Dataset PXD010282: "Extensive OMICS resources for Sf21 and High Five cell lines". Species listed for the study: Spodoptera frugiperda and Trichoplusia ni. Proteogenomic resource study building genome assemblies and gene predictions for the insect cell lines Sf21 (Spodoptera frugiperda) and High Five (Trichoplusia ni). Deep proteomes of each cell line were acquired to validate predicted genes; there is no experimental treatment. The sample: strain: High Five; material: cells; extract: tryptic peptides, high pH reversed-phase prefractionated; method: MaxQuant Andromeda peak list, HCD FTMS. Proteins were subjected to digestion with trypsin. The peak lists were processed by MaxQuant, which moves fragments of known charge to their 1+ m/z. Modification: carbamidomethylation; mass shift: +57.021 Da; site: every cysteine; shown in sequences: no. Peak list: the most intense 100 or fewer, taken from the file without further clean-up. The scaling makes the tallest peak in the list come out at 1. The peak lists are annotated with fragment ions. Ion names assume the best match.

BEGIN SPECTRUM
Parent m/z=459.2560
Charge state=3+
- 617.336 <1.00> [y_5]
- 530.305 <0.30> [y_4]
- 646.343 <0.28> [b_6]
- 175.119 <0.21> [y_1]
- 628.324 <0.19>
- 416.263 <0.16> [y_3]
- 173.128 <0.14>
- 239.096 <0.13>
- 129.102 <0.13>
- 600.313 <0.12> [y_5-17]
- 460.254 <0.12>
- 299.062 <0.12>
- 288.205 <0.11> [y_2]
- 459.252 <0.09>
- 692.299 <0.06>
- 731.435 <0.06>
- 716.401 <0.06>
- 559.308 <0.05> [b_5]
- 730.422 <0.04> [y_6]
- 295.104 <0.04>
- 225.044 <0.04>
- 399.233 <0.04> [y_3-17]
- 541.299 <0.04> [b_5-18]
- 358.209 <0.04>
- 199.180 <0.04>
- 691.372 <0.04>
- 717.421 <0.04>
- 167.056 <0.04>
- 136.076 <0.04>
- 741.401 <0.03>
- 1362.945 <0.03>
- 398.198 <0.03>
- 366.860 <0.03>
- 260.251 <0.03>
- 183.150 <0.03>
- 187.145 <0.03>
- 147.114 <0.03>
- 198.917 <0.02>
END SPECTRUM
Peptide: KLTDTSLSNQLR (confidence 99%)
Chemical formula: C57H102N18O21; Error: -0.4 ppm; Share of listed intensity explained: 59%; Organism: Trichoplusia ni; Residues whose order the peaks leave open: K1-T5